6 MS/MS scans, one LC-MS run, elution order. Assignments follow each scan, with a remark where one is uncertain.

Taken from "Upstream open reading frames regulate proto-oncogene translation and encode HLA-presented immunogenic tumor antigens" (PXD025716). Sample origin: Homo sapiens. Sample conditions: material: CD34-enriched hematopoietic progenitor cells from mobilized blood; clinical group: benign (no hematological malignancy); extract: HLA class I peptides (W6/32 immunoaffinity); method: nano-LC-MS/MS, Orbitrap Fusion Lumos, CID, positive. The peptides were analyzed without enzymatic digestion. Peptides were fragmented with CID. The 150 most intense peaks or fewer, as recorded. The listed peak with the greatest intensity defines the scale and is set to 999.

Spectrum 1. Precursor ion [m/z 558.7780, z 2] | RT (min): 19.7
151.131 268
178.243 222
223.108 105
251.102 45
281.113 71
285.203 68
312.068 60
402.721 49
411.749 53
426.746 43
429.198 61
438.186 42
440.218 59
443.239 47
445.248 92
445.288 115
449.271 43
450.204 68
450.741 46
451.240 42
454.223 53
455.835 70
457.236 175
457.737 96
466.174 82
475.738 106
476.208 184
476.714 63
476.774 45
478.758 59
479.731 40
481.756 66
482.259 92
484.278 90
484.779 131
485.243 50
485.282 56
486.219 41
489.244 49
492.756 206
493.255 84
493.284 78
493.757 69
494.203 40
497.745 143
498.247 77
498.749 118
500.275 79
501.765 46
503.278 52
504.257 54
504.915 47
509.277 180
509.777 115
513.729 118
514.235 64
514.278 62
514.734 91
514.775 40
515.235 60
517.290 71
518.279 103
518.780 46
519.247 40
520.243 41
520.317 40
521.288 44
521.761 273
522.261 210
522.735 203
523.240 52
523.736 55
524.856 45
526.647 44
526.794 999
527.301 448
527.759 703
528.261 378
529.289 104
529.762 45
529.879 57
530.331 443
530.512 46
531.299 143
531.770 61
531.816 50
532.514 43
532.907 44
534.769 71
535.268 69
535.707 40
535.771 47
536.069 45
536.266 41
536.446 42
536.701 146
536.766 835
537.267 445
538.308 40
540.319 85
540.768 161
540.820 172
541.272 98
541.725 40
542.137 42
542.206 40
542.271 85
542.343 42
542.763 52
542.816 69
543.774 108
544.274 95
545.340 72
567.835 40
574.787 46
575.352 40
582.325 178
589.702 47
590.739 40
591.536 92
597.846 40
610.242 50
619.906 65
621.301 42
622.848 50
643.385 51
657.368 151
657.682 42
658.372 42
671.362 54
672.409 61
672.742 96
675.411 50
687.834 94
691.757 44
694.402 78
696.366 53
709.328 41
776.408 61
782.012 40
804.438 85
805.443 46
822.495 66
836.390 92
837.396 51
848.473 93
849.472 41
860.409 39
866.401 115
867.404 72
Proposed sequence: none found

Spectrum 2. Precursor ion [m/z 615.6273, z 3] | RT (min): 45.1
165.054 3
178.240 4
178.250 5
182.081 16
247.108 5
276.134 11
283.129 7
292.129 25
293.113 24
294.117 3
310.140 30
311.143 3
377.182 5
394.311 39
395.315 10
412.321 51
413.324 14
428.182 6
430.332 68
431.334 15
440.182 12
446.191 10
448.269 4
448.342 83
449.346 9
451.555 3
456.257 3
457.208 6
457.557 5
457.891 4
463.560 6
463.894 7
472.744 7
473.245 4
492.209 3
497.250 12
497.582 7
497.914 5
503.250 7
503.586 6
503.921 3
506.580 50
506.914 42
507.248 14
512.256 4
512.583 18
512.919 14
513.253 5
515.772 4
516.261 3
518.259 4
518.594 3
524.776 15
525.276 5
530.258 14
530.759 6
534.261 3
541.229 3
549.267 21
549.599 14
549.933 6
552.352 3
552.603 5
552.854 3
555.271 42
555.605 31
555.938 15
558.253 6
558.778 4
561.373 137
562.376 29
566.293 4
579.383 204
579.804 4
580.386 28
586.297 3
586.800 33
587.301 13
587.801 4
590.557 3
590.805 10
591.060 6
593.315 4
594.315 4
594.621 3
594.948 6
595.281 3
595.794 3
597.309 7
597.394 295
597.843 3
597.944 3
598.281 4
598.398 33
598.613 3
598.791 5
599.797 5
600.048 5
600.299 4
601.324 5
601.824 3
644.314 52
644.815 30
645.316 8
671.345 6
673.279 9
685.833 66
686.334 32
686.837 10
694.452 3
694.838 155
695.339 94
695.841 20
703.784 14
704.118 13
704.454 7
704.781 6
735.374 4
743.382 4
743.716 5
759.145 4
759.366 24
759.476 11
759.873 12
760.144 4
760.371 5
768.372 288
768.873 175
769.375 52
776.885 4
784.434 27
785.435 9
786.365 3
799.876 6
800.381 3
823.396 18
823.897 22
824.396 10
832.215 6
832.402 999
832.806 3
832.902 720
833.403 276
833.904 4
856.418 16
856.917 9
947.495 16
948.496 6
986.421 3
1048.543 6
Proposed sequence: RRFNQNQDLDTFQY (fairly high, 90%)
Mods: none
Formula: C80H117N25O26
Calculated monoisotopic mass: 1843.8602 Da
Bonds covered: 7 of 13
Organism: Homo sapiens
Order taken from the database: R1-Q7
Peak annotations:
y1	182.081
internal FQ	276.134
y2-H2O	292.129
y2-NH3	293.113
y2-NH3 13C	294.117
y2	310.140
y2 13C	311.143
internal TFQ	377.182
y3-NH3	440.182
y3	457.208
b7(2+)	472.744
b7(2+) 13C	473.245
internal DTFQ	492.209
b8(2+)	530.258
b8(2+) 13C	530.759
y4-NH3	541.229
y4	558.253
b9(2+)	586.800
b9(2+) 13C	587.301
b9(2+) 13C2	587.801
b10(2+)	644.314
b10(2+) 13C	644.815
b10(2+) 13C2	645.316
y5	673.279
b11-H2O(2+)	685.833
b11-H2O(2+) 13C	686.334
b11-H2O(2+) 13C2	686.837
b11(2+)	694.838
b11(2+) 13C	695.339
b11(2+) 13C2	695.841
b12-H2O(2+)	759.366
b12-H2O(2+) 13C	759.873
b12-H2O(2+) 13C2	760.371
b12(2+)	768.372
b12(2+) 13C	768.873
b12(2+) 13C2	769.375
y6	786.365
b13-H2O(2+)	823.396
b13-H2O(2+) 13C	823.897
b13-H2O(2+) 13C2	824.396
b13(2+)	832.402
b13(2+) 13C	832.902
b13(2+) 13C2	833.403
b13(2+) 13C3	833.904

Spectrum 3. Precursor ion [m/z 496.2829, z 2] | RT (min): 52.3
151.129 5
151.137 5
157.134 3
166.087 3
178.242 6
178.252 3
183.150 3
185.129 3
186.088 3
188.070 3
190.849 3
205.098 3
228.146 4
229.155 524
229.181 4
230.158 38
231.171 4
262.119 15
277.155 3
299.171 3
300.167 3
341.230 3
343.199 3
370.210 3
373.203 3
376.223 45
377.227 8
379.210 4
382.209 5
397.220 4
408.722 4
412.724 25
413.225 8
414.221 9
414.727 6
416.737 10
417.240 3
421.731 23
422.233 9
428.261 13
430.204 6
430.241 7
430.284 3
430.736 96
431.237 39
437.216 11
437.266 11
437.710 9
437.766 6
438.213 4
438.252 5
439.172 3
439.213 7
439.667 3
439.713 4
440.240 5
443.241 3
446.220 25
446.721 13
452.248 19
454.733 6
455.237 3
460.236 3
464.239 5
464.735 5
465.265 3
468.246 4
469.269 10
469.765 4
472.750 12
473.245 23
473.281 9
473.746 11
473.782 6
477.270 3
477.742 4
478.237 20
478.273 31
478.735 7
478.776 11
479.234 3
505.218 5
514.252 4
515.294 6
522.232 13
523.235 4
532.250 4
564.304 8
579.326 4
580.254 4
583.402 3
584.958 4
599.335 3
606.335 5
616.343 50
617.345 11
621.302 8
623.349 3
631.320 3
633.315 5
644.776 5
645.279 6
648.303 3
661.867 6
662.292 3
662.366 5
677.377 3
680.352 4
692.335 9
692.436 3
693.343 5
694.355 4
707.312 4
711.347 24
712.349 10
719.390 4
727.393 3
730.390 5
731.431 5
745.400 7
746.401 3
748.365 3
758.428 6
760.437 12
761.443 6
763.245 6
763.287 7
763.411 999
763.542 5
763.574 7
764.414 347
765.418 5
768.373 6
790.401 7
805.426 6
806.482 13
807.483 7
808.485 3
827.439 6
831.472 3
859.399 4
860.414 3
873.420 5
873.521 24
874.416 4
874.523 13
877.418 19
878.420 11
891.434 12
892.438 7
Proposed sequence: unassigned
Part of the spectrum fits: ALNGKLYIV/2 at m/z 495.80, with b2 185.129, y2 231.171, b3 299.171, y6 692.436, b7 760.437, y7 806.482, b8 873.521

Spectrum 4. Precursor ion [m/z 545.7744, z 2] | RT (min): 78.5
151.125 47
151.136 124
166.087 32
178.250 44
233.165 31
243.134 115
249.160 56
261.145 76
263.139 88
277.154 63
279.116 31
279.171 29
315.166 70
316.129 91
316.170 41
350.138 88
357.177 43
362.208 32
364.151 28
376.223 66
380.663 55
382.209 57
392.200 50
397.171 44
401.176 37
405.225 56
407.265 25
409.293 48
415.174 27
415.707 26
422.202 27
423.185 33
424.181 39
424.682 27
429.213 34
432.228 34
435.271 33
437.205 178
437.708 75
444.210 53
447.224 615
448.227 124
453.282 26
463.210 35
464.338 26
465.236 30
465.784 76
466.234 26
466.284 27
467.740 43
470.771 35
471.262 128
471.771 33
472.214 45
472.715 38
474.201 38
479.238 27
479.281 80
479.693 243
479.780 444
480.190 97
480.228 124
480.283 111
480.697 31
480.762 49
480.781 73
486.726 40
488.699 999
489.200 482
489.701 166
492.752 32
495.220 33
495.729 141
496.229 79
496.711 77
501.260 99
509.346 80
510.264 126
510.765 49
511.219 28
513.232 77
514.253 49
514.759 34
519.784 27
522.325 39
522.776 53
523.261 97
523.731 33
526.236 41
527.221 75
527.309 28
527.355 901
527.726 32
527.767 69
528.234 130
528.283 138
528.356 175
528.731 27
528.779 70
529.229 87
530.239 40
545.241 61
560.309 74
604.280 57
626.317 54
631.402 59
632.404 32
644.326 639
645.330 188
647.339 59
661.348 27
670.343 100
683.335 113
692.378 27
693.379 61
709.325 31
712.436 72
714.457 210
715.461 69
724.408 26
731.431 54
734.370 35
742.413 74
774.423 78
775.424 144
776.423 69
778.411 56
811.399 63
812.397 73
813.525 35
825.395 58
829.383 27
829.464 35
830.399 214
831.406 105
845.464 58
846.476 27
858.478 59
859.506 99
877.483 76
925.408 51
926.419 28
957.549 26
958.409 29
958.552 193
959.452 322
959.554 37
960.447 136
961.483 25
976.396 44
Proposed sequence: LQDSSIWEL (low, 60%) or EEGKSLWEL (very low, 30%)
Peak annotations for the leading candidate:
y2-H2O	243.134
y2	261.145
b3	357.177
y3-H2O	429.213
b4	444.210
y3	447.224
y3 13C	448.227
b5-H2O	513.232
y4	560.309
b6-H2O	626.317
b6	644.326
b6 13C	645.330
y5	647.339
y6	734.370
b7-H2O	812.397
b7	830.399
b7 13C	831.406
b8	959.452
b8 13C	960.447

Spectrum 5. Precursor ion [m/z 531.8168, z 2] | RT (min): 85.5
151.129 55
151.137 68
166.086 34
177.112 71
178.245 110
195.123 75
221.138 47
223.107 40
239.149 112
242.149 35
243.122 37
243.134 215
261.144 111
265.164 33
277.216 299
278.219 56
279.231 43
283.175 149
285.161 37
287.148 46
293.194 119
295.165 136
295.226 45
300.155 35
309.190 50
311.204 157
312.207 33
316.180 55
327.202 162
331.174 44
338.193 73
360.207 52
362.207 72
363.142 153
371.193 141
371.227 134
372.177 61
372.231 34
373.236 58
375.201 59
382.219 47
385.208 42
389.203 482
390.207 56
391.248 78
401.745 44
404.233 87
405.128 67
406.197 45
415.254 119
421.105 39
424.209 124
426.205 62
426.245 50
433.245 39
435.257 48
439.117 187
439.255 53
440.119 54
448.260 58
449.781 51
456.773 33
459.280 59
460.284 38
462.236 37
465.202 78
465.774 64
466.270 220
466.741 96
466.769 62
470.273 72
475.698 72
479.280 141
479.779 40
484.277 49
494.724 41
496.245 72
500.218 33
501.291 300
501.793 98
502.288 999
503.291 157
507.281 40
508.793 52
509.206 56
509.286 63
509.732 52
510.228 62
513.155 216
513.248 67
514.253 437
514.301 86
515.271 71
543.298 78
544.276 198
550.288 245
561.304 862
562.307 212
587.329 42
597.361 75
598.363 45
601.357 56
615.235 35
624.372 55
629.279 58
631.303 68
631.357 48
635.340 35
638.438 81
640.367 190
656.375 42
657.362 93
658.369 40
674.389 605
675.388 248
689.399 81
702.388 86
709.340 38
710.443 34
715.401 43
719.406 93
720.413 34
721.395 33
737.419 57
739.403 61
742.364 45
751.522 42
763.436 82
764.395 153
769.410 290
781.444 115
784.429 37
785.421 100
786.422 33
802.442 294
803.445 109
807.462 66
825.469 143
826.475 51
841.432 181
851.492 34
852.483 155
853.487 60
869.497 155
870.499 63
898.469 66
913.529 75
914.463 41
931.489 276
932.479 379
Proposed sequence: none found

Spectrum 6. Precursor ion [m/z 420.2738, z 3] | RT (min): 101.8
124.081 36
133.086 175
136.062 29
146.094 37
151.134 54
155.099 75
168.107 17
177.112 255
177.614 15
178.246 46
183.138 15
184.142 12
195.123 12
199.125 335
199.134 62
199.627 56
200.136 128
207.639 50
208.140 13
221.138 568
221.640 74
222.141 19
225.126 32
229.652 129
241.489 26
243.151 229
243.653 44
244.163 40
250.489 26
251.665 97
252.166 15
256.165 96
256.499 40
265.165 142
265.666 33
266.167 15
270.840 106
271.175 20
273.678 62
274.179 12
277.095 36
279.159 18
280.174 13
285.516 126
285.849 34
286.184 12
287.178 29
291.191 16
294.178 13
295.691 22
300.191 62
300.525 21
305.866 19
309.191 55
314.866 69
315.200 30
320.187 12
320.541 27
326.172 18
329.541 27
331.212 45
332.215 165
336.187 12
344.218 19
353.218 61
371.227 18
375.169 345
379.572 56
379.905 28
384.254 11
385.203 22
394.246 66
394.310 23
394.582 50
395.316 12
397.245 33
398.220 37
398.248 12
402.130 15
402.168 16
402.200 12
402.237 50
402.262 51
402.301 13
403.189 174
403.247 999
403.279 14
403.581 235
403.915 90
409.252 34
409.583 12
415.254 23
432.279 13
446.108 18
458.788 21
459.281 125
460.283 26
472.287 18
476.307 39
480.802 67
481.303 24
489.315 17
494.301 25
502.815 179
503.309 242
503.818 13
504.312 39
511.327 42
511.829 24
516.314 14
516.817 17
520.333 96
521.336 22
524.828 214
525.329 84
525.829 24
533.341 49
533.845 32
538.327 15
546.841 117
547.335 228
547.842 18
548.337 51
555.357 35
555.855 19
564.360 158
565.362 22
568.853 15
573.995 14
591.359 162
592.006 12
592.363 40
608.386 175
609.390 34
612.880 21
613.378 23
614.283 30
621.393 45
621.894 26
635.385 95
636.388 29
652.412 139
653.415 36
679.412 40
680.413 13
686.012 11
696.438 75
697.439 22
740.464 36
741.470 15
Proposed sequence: none found